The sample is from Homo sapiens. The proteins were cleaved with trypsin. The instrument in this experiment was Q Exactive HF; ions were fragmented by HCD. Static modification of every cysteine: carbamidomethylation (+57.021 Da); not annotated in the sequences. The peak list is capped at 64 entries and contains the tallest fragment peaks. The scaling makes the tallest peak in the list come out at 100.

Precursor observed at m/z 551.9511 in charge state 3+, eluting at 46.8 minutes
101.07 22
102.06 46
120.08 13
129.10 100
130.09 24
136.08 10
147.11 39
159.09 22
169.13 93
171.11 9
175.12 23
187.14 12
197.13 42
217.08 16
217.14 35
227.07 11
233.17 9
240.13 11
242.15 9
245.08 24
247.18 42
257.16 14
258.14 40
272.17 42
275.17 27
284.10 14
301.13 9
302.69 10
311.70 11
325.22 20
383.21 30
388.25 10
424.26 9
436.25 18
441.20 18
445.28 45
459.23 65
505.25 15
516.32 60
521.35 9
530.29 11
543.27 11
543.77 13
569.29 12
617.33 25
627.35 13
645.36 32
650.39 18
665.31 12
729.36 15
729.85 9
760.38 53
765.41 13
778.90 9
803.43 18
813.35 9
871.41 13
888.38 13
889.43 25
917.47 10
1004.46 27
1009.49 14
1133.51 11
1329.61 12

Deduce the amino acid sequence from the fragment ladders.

Precursor m/z = 551.9511, charge = 3+, neutral mass = 1652.831 Da.

y ions in order from the C-terminus, measured from water plus a proton (19.018):
y1 147.11: +128.09 = K
y2 275.17: +128.06 = Q
y3 388.25: +113.08 = L/I
y4 445.28: +57.03 = G
y5 516.32: +71.04 = A
y6 645.36: +129.04 = E
y7 760.38: +115.02 = D
y8 889.43: +129.05 = E
y9 1004.46: +115.03 = D
y10 1133.51: +129.05 = E
y? 1329.61: +196.10 = a gap (residues unknown)
End of the y ladder to MH+: 324.23 = a gap (residues unknown)

b fragments, read from the N-terminus, starting with one proton (1.007):
b2 197.13: +196.12 = a gap that may be P + V (this step gives no order)
b3 325.22: +128.09 = K
b5 521.35: +196.13 = a gap that may be P + V (this step gives no order)
b6 650.39: +129.04 = E
b7 765.41: +115.02 = D
b9 1009.49: +244.08 = a gap that may be D + E, or M(+15.99) + P (this step gives no order)

Result: <196.12>K<196.13>EDEDEAGLQK, incomplete where a mass is shown. L = Leu or Ile.

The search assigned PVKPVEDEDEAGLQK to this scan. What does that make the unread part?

196.12: PV, 196.121 by calculation
196.13: PV, 196.121 by calculation
Whole peptide: calculated 1652.826 Da, measured 1652.831.

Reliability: 99%
What each peak is:
- y1 +K, 147.11
- y2 +Q, 275.17
- y3 +L, 388.25
- y4 +G, 445.28
- y5 +A, 516.32
- y6 +E, 645.36
- y7 +D, 760.38
- y8 +E, 889.43
- y9 +D, 1004.46
- y10 +E, 1133.51
- y12 +PV, 1329.61
- y12++, 665.31
- y13++ +K, 729.36
- y14++ +V, 778.90
- b2 +PV, 197.13
- b3 +K, 325.22
- b5 +PV, 521.35
- b6 +E, 650.39
- b7 +D, 765.41
- b7++, 383.21
- b9 +ED, 1009.49
- b9++, 505.25
- y1-H2O, 129.10
- y1-NH3, 130.09
- y2-H2O, 257.16
- y2-NH3, 258.14
- y6-H2O, 627.35
- y8-H2O, 871.41
- a2, 169.13
- GL internal, 171.11
- ED-CO internal, 217.08
- ED-H2O internal, 227.07
- LQ internal, 242.15
- ED internal, 245.08
- PVED internal, 441.20
- imm. Q, 101.07
- imm. E, 102.06